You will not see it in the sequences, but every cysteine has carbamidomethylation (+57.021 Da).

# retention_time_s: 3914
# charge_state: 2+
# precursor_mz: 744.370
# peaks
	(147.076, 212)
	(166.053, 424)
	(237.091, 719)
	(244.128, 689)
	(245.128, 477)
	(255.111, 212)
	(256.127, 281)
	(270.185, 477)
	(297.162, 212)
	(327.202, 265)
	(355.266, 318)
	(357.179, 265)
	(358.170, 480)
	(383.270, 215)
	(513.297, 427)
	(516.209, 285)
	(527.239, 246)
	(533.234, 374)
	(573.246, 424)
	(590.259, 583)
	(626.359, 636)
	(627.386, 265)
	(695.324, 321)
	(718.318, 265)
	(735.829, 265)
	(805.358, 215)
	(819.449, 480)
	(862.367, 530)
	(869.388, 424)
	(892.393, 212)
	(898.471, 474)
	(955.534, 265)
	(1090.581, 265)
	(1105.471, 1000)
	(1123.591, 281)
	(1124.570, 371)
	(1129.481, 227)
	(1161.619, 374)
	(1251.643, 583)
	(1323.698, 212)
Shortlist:
- IGVIGWGSQGPAQAM(ox) (prob. 99%)
Mods: oxidation on M15
Elemental formula: C65H102N18O20S
Backbone bonds with an ion: 10 of 14
Measured neutral mass: 1486.725 Da
Cleavage: one end was not made by the enzyme
Order not fixed by the main ion series: I1-V3, G5-W6, P11-A12
Peak labels: y1 = 166.053; y2 = 237.091; b3 = 270.185; int GVIG = 327.202; b4 = 383.270; y5-NH3 = 516.209; y5 = 533.234; y6 = 590.259; b6 = 626.359; y7 = 718.318; y8 = 805.358; y9 = 862.367; b9 = 898.471; y11 = 1105.471; b12 = 1123.591; b13 = 1251.643

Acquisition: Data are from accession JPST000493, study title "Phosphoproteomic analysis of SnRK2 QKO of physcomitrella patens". Recorded for this sample: organism: Physcomitrella patens. Protein digestion was performed with trypsin. Tandem mass spectra were obtained on TripleTOF 5600.